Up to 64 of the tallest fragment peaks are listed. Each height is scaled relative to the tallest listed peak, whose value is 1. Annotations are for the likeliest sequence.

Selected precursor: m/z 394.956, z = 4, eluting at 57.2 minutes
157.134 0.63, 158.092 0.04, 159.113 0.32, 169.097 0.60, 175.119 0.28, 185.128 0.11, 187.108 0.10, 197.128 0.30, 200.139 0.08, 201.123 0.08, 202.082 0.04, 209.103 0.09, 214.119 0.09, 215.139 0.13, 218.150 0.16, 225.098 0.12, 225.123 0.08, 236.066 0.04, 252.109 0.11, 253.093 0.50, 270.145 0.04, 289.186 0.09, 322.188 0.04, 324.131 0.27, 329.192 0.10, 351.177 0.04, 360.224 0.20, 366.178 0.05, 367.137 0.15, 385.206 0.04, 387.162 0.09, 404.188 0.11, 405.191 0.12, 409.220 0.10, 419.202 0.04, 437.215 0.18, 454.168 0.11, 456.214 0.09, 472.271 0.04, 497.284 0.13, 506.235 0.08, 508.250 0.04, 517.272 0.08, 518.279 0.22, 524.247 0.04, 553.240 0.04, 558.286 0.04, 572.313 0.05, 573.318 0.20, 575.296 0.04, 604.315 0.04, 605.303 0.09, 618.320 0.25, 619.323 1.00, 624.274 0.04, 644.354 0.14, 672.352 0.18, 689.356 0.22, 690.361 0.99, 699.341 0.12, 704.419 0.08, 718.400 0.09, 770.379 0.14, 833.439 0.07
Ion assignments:
  360.22 y3+
  497.28 y4+
  699.34 y6+
  770.38 y7+
  185.13 b2+
  437.22 b4+
  508.25 b5+
  419.20 b4-H2O+
  690.36 b7-H2O+
  157.13 a2+
  409.22 a4+
  322.19 internal-HAI
  324.13 internal-DHA
  351.18 internal-HNV
  366.18 internal-LDH
  367.14 internal-DHN
  454.17 internal-SDHN
Best hit: ALDHAISVASDHNVK
Reliability: secure, 99%
Modifications: none
Intensity explained: 33%
Bonds covered: 7 of 14
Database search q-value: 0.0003
Species: Mus musculus
Observed mass: 1575.795 Da

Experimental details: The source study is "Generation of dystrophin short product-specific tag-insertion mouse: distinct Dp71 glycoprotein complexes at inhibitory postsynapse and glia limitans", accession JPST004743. The origin of the sample is Mus musculus. For digestion, trypsin was used. MS instrument: Q Exactive | fragmentation: HCD.